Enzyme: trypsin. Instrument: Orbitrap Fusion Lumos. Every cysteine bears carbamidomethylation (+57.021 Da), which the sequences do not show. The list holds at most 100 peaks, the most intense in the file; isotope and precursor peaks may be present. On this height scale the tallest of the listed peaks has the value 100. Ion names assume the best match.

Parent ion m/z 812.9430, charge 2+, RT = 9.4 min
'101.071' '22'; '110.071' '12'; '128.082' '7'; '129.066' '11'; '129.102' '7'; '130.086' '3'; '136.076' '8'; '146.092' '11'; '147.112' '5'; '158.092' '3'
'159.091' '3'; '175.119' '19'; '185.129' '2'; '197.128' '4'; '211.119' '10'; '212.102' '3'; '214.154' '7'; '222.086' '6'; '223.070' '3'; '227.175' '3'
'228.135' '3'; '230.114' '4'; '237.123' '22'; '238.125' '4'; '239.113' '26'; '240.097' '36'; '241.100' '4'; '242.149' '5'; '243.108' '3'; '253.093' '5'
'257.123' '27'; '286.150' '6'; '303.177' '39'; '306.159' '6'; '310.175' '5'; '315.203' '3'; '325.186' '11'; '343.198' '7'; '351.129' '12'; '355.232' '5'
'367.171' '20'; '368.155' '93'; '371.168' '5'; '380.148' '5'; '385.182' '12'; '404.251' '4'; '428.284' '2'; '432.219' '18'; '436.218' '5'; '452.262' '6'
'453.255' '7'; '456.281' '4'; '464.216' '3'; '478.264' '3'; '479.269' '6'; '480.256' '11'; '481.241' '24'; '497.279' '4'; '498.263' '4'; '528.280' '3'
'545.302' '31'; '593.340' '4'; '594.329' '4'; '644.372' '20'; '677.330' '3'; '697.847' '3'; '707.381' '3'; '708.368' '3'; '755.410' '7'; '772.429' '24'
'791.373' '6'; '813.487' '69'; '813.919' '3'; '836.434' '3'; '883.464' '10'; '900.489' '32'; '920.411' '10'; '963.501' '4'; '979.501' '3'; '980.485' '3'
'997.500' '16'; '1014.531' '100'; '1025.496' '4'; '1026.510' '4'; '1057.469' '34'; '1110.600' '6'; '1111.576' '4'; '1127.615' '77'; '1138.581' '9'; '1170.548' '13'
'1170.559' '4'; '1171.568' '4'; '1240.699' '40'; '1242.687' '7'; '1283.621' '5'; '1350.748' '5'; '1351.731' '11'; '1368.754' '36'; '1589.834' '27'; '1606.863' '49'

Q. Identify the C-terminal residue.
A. R, arginine.

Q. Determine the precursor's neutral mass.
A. From (m/z − 1.00728) × 2 we get 1623.871 Da.

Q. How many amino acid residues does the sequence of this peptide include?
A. Residue count: 13.

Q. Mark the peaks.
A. 175.119 = y1 | 303.177 = y2 | 432.219 = y3 | 545.302 = y4 | 644.372 = y5 | 772.429 = y6 | 900.489 = y7 | 1014.531 = y8 | 1127.615 = y9 | 1240.699 = y10 | 1368.754 = y11 | 257.123 = b2 | 385.182 = b3 | 498.263 = b4 | 158.092 = y1-NH3 | 286.150 = y2-NH3 | 528.280 = y4-NH3 | 755.410 = y6-NH3 | 883.464 = y7-NH3 | 997.500 = y8-NH3 | 1350.748 = y11-H2O | 1351.731 = y11-NH3 | 239.113 = b2-H2O | 240.097 = b2-NH3 | 367.171 = b3-H2O | 368.155 = b3-NH3 | 480.256 = b4-H2O | 481.241 = b4-NH3 | 593.340 = b5-H2O | 594.329 = b5-NH3 | 707.381 = b6-H2O | 708.368 = b6-NH3 | 963.501 = b8-H2O | 101.071 = a1 | 214.154 = int QL-CO | 227.175 = int LL | 228.135 = int LN | 242.149 = int QL | 243.108 = int NQ | 355.232 = int QLL | 371.168 = int NQQ | 241.100 = b2-NH3 13C

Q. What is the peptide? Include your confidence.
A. QQQLLNQQVLEQR
ID confidence: high
Other contenders: none close

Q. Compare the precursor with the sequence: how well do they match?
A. Error in ppm: +1.3 (calculated m/z 812.9419).

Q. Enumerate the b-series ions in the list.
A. b2, b3 and b4.